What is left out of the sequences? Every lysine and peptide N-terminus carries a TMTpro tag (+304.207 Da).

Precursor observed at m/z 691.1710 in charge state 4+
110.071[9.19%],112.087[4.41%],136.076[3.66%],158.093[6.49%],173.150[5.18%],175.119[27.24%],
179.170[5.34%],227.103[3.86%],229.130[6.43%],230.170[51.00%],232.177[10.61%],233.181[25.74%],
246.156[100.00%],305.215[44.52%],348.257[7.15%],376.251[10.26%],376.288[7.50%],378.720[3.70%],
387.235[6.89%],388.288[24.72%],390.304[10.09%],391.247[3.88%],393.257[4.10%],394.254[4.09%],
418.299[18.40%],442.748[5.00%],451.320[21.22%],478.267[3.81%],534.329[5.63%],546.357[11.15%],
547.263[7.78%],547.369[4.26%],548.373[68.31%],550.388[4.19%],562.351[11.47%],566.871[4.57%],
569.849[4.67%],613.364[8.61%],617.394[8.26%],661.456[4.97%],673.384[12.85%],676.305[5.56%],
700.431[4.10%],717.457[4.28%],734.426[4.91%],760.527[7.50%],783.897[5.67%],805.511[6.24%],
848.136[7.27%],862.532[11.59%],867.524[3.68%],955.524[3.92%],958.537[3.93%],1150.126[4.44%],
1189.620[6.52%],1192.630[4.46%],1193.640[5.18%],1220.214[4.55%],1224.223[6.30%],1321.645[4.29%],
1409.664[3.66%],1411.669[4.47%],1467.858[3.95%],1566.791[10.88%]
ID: AKMQASIEKGGSLPK
Certainty: 99%
Modifications: only the fixed ones; Molecular formula: C98[13C]28H217N23[15N]8O33S; Monoisotopic mass: 2760.6678 Da; Intensity explained: 29%; Bonds covered: 10 of 14; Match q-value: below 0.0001; Taxon: Homo sapiens; Measured neutral mass: 2760.655 Da; Order not fixed by the main ion series: K2-Q4, I7-E8, G11-S12
Fragment ions:
m/z 305.22: whole tag
m/z 348.26: a1
m/z 376.25: b1
m/z 394.25: y5-H2O++
m/z 451.32: y1
m/z 534.33: b4++
m/z 548.37: y2
m/z 569.85: b5++
m/z 613.36: b6++
m/z 661.46: y3
m/z 734.43: b8++
m/z 805.51: y5
m/z 862.53: y6
m/z 1467.86: b8

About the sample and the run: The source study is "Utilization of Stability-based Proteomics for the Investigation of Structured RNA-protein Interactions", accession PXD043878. The sample comes from Homo sapiens. The sample: strain: LNCaP; material: nuclear lysate. Enzyme: trypsin. Fragmentation: HCD; instrument: Orbitrap Exploris 480.